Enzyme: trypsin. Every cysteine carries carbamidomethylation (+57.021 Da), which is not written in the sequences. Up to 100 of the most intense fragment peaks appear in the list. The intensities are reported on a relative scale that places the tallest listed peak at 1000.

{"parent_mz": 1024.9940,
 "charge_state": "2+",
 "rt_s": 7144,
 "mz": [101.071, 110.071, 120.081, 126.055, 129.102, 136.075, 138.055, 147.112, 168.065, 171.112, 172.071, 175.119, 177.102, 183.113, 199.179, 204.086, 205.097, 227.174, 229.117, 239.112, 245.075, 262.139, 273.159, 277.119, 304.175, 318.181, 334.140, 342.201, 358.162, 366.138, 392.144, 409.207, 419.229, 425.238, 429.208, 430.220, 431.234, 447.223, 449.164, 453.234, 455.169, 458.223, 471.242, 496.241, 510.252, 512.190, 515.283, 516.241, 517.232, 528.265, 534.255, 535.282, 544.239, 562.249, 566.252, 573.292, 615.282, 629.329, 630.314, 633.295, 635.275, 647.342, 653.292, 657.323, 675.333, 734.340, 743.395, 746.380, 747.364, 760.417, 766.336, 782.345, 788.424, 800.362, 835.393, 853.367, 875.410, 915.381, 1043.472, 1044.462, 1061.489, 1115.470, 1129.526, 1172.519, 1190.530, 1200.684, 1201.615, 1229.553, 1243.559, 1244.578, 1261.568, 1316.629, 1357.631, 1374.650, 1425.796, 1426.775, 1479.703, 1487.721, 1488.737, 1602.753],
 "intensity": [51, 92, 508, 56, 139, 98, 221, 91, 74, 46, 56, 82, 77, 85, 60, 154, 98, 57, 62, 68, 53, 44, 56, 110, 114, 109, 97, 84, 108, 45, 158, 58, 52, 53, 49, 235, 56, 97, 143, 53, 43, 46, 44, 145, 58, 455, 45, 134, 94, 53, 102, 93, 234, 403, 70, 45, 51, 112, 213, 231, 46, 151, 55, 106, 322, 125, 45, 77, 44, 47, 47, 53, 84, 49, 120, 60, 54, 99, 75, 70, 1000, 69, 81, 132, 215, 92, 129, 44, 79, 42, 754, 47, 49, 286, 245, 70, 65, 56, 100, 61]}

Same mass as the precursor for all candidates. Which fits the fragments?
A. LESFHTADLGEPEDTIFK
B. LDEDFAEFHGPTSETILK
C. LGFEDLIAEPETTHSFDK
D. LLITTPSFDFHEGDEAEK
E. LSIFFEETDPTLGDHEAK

LGFEDLIAEPETTHSFDK, candidate C. A count of matched b and y ions gives 1 for A, 3 for B, 19 for C, 2 for D and 1 for E.

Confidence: 0.99
Labelled peaks:
110.071,imm H
120.081,imm F
129.102,y1-18
147.112,y1
171.112,b2
177.102,int GF-28
199.179,int LI-28
205.097,int GF
227.174,int LI
229.117,int DL
239.112,int TH
245.075,int ED
262.139,y2
277.119,int FE
318.181,b3
334.140,int GFE
342.201,int DLI
358.162,int EDL
392.144,int FED
409.207,y3
419.229,a4
429.208,b4-18
447.223,b4
449.164,int GFED
471.242,int EDLI
496.241,y4
534.255,a5
544.239,b5-18
562.249,b5
566.252,int PETTH
615.282,y5-18
633.295,y5
647.342,a6
653.292,int PETTHS
657.323,b6-18
675.333,b6
734.340,y6
760.417,a7
788.424,b7
835.393,y7
1043.472,y9-18
1044.462,y9-17
1061.489,y9
1172.519,y10-18
1190.530,y10
1243.559,y11-18
1261.568,y11
1357.631,y12-17
1374.650,y12
1487.721,y13
1488.737,y13+i
1602.753,y14